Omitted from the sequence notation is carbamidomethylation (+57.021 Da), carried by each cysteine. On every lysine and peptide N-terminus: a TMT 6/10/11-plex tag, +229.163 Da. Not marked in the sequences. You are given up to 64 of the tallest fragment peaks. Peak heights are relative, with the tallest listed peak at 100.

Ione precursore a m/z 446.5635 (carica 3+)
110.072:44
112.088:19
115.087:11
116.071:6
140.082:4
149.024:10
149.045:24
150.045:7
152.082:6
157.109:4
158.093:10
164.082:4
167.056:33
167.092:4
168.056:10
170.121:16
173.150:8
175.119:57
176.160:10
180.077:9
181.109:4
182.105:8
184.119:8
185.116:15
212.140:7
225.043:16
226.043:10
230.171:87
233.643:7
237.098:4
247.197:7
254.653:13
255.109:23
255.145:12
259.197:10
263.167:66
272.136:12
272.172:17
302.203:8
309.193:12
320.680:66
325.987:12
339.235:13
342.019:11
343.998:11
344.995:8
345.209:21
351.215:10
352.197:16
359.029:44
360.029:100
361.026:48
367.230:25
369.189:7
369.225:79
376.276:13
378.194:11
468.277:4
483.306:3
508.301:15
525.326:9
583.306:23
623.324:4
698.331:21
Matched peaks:
* 175.119 = y1 +R
* 272.172 = y2 +P
* 369.225 = y3 +P
* 185.116 = y3++
* 525.326 = y4 +R
* 263.167 = y4++
* 320.680 = y5++ +D
* 378.194 = y6++ +D
* 367.230 = b1 +H
* 184.119 = b1++
* 468.277 = b2 +T
* 583.306 = b3 +D
* 698.331 = b4 +D
* 157.109 = y1-H2O
* 158.093 = y1-NH3
* 255.145 = y2-NH3
* 351.215 = y3-H2O
* 352.197 = y3-NH3
* 508.301 = y4-NH3
* 254.653 = y4-NH3++
* 623.324 = y5-NH3
* 369.189 = y6-H2O++
* 339.235 = a1
* 272.136 = internal DR
* 110.072 = imm. H
* 112.088 = imm. R-NH3
* 230.171 = whole tag
First choice: HTDDDRPPR
Conf.: 0.99
Lower-ranked matches: n/a
PTMs: only the fixed ones
Molecular formula: C52[13C]4H89N18[15N]O19
Calculated mass: 1336.6687 Da
Intensity explained: 55%
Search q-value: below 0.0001
From protein: Eukaryotic translation initiation factor 3 subunit A (Eif3a, P23116)
Protein positions: 1011-1019
Protein's organism: Mus musculus
Neutral mass: 1336.669 Da
Stretches of unproven order: none

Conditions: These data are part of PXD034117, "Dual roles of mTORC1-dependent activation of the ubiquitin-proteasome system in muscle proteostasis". Organism(s): Mus musculus. Protease used: trypsin. Analysis was carried out on Q Exactive HF.